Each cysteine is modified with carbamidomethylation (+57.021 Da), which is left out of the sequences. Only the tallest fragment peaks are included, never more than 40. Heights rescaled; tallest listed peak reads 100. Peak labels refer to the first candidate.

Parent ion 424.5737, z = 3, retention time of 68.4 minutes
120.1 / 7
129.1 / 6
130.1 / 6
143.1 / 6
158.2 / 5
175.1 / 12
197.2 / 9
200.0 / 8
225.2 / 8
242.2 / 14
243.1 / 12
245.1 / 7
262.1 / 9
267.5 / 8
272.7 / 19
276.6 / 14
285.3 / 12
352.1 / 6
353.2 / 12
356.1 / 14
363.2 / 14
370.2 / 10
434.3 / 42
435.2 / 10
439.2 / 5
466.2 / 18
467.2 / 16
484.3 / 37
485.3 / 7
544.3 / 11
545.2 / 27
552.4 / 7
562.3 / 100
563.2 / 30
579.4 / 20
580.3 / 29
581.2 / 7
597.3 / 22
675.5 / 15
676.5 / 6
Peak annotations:
- y1, 175.1
- y2, 262.1
- y3, 363.2
- y4, 434.3
- y5, 562.3
- y6, 675.5
- b2, 242.2
- b3, 370.2
- b4, 484.3
- b5, 597.3
- b6++, 356.1
- y1-NH3, 158.2
- y2-NH3, 245.1
- y5-H2O, 544.3
- y5-NH3, 545.2
- y5-H2O++, 272.7
- b2-NH3, 225.2
- b3-H2O, 352.1
- b3-NH3, 353.2
- b4-H2O, 466.2
- b5-NH3, 580.3
- y4 iso1, 435.2
- b4 iso1, 485.3
- y5 iso1, 563.2
- b5-NH3 iso1, 581.2
- y6 iso1, 676.5
Best hit: QLQNIIQATSR [0.99]
PTMs: none
Theoretical neutral mass: 1270.6993 Da
Taxon: Homo sapiens
Precursor neutral mass: 1270.699 Da

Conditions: The sample analysed here came from Homo sapiens. Sample conditions: material: neuron-derived exosomes from blood plasma; clinical group: Parkinson disease; extract: L1CAM immunocapture, S-trap tryptic digest. The peptides come from proteins digested with trypsin. Spectra from Orbitrap Fusion, fragmentation method HCD. Low-resolution MS/MS; allow 0.5 m/z on fragment masses.